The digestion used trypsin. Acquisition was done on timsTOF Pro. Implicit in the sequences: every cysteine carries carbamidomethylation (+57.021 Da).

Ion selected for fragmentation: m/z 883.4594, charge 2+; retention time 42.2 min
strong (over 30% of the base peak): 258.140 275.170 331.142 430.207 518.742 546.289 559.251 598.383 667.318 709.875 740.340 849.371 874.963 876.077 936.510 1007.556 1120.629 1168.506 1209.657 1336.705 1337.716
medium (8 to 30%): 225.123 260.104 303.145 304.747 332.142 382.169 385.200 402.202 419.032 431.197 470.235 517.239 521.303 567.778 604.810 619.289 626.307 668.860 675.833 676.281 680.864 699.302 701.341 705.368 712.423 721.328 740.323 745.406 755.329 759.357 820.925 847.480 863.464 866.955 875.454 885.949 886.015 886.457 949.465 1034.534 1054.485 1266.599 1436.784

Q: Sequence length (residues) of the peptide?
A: 17 amino acid residues.

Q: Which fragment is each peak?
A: y2 (275.170) | y5 (598.383) | y6 (712.423) | y8 (936.510) | y9 (1007.556) | y10 (1120.629) | y12 (1336.705) | y12++ (668.860) | b3 (260.104) | b4 (331.142) | b5 (430.207) | b6 (559.251) | b8 (759.357) | b11 (1054.485) | b12 (1168.506) | y2-NH3 (258.140) | y13-NH3++ (709.875) | y14-NH3++ (745.406) | b11-H2O++ (518.742) | a4 (303.145) | precursor-NH3++ (874.963) | y12 M+1 (1337.716)

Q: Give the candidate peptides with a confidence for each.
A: GAMAVESLASHNPLIQK
Probability correct: 0.99

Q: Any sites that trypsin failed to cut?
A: No site was missed.

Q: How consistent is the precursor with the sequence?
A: The calculated m/z equals 883.4669; accordingly, the error equals -8.5 ppm.

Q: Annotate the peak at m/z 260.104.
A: It is b3 at m/z 260.104: the first 3 residues (GAM), charge 1+.

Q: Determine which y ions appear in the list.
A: y2, y5, y6, y8, y9, y10 and y12.